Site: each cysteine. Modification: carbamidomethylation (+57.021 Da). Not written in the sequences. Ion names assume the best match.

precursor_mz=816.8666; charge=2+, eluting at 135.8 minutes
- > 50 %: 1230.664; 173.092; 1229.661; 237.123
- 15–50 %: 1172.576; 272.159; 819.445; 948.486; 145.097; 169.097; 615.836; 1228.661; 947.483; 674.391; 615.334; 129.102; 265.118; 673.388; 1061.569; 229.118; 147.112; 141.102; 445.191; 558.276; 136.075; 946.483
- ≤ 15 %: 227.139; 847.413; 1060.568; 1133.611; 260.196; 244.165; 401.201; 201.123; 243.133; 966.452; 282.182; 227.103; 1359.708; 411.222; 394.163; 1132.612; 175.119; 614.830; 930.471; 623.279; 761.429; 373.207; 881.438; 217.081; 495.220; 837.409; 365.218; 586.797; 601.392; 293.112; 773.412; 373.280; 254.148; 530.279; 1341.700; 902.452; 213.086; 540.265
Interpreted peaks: 147.112 (y1+ +K), 847.413 (y8+), 946.483 (y9+ +V), 1172.576 (y11+ +PE), 586.797 (y11++), 129.102 (y1-H2O+)
Proposed peptide: DGSSNPEVDDLANATK (strong, 90%)
Mods: none
Mass error: -5.4 ppm
Cleavages seen: 4 of 15
Protein match: Si:dkey-67c22.2 (sona, A0A8N7UZ56)
Measured neutral mass: 1631.719 Da
Residues the ladder does not order: D1-N5, P6-E7, D9-T15

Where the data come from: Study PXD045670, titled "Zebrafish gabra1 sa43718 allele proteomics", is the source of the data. Sample species: Danio rerio. Peptides were generated by digestion with trypsin. Which instrument? Q Exactive.